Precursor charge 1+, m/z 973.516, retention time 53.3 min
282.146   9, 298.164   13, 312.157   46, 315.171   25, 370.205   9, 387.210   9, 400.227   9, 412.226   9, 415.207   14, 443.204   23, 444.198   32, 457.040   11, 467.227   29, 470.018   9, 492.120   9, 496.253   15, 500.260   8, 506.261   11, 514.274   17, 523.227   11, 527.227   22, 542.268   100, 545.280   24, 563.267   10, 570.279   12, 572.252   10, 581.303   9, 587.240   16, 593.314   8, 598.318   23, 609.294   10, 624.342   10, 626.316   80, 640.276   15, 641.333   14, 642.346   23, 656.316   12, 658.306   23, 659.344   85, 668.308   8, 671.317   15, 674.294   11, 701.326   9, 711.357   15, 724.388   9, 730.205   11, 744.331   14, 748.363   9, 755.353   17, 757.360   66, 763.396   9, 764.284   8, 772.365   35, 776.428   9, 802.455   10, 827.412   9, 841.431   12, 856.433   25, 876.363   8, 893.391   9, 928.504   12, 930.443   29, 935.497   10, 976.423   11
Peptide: SQVPDVMVV
Assignment confidence: very strong, 99%
Modified residues: none
Calculated monoisotopic mass: 972.4950 Da
Share of listed intensity explained: 42%
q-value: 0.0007
Measured neutral mass: 972.509 Da
Stretches of unproven order: S1-V3, D5-V6
Assigned peaks: 312.157 -> internal VPD | 315.171 -> b3 | 412.226 -> b4 | 443.204 -> internal PDVM | 542.268 -> internal PDVMV | 598.318 -> a6 | 609.294 -> b6-NH3 | 626.316 -> b6 | 641.333 -> y6-H2O | 659.344 -> y6 | 757.360 -> b7 | 856.433 -> b8

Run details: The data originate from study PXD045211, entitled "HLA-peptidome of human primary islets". Organism(s): Homo sapiens. Conditions of this sample: material: pancreatic islets; clinical group: non-diabetic donor; treatment: none (untreated); extract: HLA class I-bound peptides (W6/32 immunoprecipitation). The peptides were not produced by a protease digestion step. Instrument of acquisition: timsTOF SCP.